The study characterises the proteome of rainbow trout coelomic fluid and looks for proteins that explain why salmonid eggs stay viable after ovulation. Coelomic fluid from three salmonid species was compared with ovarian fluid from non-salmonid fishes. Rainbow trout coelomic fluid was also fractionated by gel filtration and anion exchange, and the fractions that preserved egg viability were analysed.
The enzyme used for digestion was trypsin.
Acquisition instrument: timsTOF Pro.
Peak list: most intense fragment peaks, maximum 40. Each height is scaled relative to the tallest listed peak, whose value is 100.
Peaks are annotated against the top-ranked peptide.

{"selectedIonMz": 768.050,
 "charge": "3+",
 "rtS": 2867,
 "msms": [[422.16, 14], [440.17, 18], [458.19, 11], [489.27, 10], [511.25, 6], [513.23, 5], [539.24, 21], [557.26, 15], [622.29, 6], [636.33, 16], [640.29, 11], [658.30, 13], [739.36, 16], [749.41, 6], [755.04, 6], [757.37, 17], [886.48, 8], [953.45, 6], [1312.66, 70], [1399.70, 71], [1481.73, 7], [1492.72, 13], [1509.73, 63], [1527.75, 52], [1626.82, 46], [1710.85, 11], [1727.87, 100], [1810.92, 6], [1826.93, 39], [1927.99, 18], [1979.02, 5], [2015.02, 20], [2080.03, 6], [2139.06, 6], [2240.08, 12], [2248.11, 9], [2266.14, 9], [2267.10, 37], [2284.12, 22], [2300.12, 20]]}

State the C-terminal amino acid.
K (lysine).

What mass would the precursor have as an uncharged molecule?
The calculation (m/z − 1.00728) × 3 returns 2301.128 Da.

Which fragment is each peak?
458.19 b5-18 | 489.27 y4 | 557.26 b6-18 | 636.33 y5 | 658.30 b7-18 | 749.41 y6 | 757.37 b8-18 | 886.48 y7 | 1312.66 y12 | 1399.70 y13 | 1509.73 y14-18 | 1527.75 y14 | 1626.82 y15 | 1710.85 y16-17 | 1727.87 y16 | 1826.93 y17 | 1927.99 y18 | 2015.02 y19

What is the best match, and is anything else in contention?
EGTSTVTVQSPSGGQHLFEVNK (confident)